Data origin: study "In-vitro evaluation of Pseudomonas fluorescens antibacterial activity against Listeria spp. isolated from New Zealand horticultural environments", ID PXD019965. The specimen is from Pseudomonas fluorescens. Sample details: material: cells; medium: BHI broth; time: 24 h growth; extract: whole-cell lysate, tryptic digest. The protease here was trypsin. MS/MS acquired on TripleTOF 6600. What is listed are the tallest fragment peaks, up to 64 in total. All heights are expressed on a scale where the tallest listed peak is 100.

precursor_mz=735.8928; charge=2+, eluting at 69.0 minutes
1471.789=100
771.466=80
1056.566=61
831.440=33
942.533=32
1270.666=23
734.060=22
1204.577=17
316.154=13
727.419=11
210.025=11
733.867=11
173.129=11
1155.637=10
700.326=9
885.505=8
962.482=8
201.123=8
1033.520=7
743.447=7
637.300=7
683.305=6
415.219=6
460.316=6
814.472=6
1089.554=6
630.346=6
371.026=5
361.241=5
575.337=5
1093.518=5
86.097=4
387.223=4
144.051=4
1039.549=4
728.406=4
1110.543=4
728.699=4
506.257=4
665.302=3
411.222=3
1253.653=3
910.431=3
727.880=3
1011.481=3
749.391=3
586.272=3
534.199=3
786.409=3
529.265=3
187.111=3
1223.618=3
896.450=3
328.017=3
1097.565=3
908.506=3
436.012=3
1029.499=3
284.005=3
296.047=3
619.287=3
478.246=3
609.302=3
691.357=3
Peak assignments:
| m/z | ion |
|---|---|
| 361.24 | y3 |
| 460.32 | y4 |
| 575.34 | y5 |
| 771.47 | y7 |
| 885.51 | y8 |
| 942.53 | y9 |
| 1056.57 | y10 |
| 1155.64 | y11 |
| 1270.67 | y12 |
| 201.12 | b2 |
| 316.15 | b3 |
| 415.22 | b4 |
| 529.27 | b5 |
| 586.27 | b6 |
| 700.33 | b7 |
| 896.45 | b9 |
| 1011.48 | b10 |
| 1110.54 | b11 |
| 1223.62 | b12 |
| 1039.55 | y10-NH3 |
| 1253.65 | y12-NH3 |
| 683.31 | b7-NH3 |
| 1093.52 | b11-NH3 |
| 173.13 | a2 |
| 387.22 | a4 |
| 411.22 | internal PVDV |
| 86.10 | L/I immonium |
Best match: SIDVNGNPVDVITK
Confidence: 0.99
Mods: none | Calculated mass: 1469.7726 Da | Mass error: -1.0 ppm | Matched intensity: 50% | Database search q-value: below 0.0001 | Source protein: Chorismate synthase (aroC, A0AAE2DXR6) | Residues the ladder does not order: S1-I2, P8-V9, T13-K14